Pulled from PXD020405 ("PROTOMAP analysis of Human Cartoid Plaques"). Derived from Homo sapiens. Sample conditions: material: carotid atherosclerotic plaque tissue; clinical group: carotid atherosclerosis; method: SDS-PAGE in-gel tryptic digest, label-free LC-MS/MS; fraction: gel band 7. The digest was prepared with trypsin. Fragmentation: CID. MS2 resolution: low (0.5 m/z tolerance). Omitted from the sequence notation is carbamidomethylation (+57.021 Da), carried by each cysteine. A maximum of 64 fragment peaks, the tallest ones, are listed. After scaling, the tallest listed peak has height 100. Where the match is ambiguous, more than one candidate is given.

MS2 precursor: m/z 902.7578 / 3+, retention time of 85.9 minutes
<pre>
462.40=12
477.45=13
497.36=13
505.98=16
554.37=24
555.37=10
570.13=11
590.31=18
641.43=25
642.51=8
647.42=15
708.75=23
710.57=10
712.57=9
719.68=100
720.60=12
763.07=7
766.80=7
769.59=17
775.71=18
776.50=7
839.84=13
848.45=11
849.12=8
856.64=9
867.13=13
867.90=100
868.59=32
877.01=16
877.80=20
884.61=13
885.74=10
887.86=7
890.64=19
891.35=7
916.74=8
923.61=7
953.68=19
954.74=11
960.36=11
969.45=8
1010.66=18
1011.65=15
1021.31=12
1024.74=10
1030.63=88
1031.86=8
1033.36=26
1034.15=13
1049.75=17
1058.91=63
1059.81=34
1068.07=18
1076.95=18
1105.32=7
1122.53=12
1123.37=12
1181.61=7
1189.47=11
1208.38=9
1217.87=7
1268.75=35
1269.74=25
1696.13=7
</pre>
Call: [-17.0265]-QQSLGGSESPGPAPCSPGLSASPASSPGR, 0.85; or none of these, 0.15
Formula: C111H176N34O43S
Theoretical neutral mass: 2705.2351 Da
Error: +6.1 ppm
Intensity explained: 25%
Bond coverage: 7 of 28
Taxon: Homo sapiens
Precursor neutral mass: 2705.252 Da
Marked peaks:
867.90,y19-H2O++
1033.36,y22++
641.43,b7
554.37,b6
1076.95,y23++
1068.07,y23-H2O++
877.01,y19++
497.36,b5
1189.47,b26++
848.45,y18++
555.37,b6 iso1
969.45,y21++
642.51,b7 iso1
1105.32,y24++
1181.61,y26-H2O++